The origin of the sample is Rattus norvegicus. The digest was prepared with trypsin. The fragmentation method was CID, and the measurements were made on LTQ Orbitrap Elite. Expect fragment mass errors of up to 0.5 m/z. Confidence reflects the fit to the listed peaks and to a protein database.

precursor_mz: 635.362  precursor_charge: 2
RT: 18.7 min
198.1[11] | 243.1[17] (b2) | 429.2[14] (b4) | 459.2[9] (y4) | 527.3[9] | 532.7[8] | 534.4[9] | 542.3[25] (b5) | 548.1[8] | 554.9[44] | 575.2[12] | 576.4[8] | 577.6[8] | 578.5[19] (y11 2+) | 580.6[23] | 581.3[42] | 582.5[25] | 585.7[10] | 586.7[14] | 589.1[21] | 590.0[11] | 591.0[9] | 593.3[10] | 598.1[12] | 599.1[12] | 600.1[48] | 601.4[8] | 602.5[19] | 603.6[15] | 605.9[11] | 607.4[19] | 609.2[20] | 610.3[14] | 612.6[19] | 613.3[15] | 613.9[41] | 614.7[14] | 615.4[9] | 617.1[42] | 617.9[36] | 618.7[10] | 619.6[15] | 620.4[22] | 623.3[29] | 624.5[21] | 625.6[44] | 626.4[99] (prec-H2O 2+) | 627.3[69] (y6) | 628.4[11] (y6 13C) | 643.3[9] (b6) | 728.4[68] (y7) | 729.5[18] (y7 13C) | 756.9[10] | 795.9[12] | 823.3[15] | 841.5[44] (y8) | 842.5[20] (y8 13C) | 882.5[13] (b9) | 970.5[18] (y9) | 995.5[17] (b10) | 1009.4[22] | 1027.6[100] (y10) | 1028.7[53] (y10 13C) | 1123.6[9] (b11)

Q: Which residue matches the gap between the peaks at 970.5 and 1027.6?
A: gap=57.1; residue=glycine (G); residue mass=57.0

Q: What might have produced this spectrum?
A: (+57.02)-GKGEITPAAIQK [highly likely, 85%]

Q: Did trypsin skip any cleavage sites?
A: 1 found, after K2.

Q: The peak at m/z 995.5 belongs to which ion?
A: m/z 995.5 is labelled b10, which refers to the first 10 residues (GKGEITPAAI), charge 1+.

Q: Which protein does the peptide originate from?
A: SS18 subunit of BAF chromatin remodeling complex (Ss18, D4ABC5), residues 12 to 23.